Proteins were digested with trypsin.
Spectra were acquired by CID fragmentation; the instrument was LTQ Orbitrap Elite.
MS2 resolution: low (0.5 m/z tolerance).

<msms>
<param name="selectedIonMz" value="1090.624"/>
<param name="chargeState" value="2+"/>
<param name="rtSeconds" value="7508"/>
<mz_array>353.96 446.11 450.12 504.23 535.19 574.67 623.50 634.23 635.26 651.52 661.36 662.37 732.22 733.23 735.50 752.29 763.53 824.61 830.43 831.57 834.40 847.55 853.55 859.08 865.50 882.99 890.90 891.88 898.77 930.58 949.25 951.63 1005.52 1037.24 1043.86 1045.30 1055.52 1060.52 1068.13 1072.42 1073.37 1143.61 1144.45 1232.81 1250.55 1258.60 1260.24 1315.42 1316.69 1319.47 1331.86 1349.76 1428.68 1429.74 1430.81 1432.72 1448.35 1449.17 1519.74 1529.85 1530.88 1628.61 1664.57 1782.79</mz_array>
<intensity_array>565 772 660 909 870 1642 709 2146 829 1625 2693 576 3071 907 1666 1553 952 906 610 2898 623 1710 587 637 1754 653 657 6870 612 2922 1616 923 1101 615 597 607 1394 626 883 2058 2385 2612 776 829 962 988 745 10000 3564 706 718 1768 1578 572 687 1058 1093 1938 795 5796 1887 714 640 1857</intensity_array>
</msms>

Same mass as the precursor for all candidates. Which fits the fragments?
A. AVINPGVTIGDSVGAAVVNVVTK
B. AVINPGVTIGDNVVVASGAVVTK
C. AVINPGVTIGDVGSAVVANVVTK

Answer B: AVINPGVTIGDNVVVASGAVVTK.

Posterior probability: 99%
Explained peaks: 446.11 y4 | 535.19 b6-NH3 | 623.50 a7 | 634.23 b7-NH3 | 635.26 b7-NH3 iso1 | 651.52 b7 | 661.36 y7 | 662.37 y7 iso1 | 732.22 y8 | 733.23 y8 iso1 | 735.50 b8-NH3 | 752.29 b8 | 831.57 y9 | 847.55 b9-H2O | 865.50 b9 | 882.99 y19-H2O^2 | 891.88 y19^2 | 930.58 y10 | 949.25 y20^2 | 1005.52 y21^2 | 1055.52 y22^2 | 1143.61 y12 | 1144.45 y12 iso1 | 1232.81 b13-H2O | 1250.55 b13 | 1258.60 y13 | 1315.42 y14 | 1331.86 b14-H2O | 1349.76 b14 | 1428.68 y15 | 1429.74 y15 iso1 | 1430.81 b15-H2O | 1519.74 b16 | 1529.85 y16 | 1530.88 y16 iso1 | 1782.79 y19